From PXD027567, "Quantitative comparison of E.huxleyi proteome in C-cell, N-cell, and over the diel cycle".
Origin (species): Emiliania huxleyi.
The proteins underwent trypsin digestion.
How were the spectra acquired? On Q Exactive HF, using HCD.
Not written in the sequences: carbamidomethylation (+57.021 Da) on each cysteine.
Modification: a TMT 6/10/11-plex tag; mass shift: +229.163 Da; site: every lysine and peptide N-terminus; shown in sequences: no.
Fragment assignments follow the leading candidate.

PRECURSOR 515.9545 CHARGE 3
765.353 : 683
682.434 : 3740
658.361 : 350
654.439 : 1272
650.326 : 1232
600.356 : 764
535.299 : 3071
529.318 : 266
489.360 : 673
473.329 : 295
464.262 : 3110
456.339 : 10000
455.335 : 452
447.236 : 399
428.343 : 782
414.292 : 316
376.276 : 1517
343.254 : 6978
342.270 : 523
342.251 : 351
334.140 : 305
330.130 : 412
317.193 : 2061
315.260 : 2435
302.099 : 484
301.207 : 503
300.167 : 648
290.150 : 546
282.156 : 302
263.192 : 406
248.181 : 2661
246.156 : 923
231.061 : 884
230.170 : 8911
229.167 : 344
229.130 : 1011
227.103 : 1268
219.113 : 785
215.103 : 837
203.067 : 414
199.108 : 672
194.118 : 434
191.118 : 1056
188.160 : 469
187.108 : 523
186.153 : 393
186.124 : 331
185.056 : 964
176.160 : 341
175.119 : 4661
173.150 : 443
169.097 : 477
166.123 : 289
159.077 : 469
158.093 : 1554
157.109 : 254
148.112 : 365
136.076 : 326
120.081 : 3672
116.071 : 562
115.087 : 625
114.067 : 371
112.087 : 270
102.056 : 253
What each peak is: 175.119 (y1); 246.156 (y2); 317.193 (y3); 464.262 (y4); 535.299 (y5); 650.326 (y6); 765.353 (y7); 343.254 (b1); 456.339 (b2); 682.434 (b4); 157.109 (y1-H2O); 158.093 (y1-NH3); 229.130 (y2-NH3); 300.167 (y3-NH3); 447.236 (y4-NH3); 315.260 (a1); 428.343 (a2); 654.439 (a4); 187.108 (internal-VD-CO); 191.118 (internal-AF-CO); 199.108 (internal-PE-CO); 203.067 (internal-DD-CO); 215.103 (internal-VD); 219.113 (internal-AF); 227.103 (internal-PE); 231.061 (internal-DD); 290.150 (internal-AFA); 302.099 (internal-DDA); 330.130 (internal-VDD); 334.140 (internal-DAF); 102.056 (immonium E); 112.087 (immonium R-NH3); 120.081 (immonium F); 230.170 (cleaved tag)
Hits:
  ILPEVDDAFAAR | 99%
Modified residues: only the fixed ones
Bond coverage: 10 of 11
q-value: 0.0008